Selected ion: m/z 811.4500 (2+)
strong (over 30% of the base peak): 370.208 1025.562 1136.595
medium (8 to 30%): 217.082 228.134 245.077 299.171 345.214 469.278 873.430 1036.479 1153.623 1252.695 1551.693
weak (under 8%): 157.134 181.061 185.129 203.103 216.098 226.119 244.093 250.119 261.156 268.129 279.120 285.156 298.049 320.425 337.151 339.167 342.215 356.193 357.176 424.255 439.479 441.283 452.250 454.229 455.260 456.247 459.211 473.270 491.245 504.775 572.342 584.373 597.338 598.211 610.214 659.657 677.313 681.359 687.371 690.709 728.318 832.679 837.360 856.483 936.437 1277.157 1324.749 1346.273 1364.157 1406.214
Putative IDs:
* ALNAVQPQLDVQPTK: 99%
PTMs: none
Elemental formula: C71H120N20O23
Mass error: +1.2 ppm
Bond coverage: 9 of 14
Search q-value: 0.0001
Source protein: Lipoyl amidotransferase LIPT1, mitochondrial (Lipt1, Q8VCM4)
Species: Mus musculus
Measured neutral mass: 1620.885 Da
Residues the ladder does not order: A1-L2, P7-L9, P13-K15
Fragment ions: a2 = 157.134, b2 = 185.129, int(QP) = 226.119, int(LN) = 228.134, int(NAV) = 285.156, b3 = 299.171, a4 = 342.215, y3 = 345.214, int(QLD) = 357.176, b4 = 370.208, a5 = 441.283, b5-NH3 = 452.250, int(PQLD) = 454.229, y4-H2O = 455.260, y4-NH3 = 456.247, b5 = 469.278, y4 = 473.270, y9-NH3++ = 504.775, y5 = 572.342, b6 = 597.338, int(PQLDVQ) = 681.359, y6 = 687.371, y9 = 1025.562, y10-NH3 = 1136.595, y10 = 1153.623, y11 = 1252.695

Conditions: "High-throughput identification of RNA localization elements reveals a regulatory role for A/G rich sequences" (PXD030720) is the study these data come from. Species: Mus musculus. The study identifies RNA sequence elements in mouse 3′ UTRs that direct transcripts to neurites, using a massively parallel reporter assay in neuronal cell lines. Proteins binding the identified localization elements were found by pull-down with desthiobiotinylated RNA probes from lysates of differentiated CAD or N2a cells, followed by LC-MS/MS. Experimental condition: material: RNA pull-down eluate from differentiated neuronal cell lysate; extract: desthiobiotinylated RNA affinity purification. Proteins were digested with trypsin. Acquired on Q Exactive HF. Fragments with a clear isotope pattern were recalculated as singly charged ions.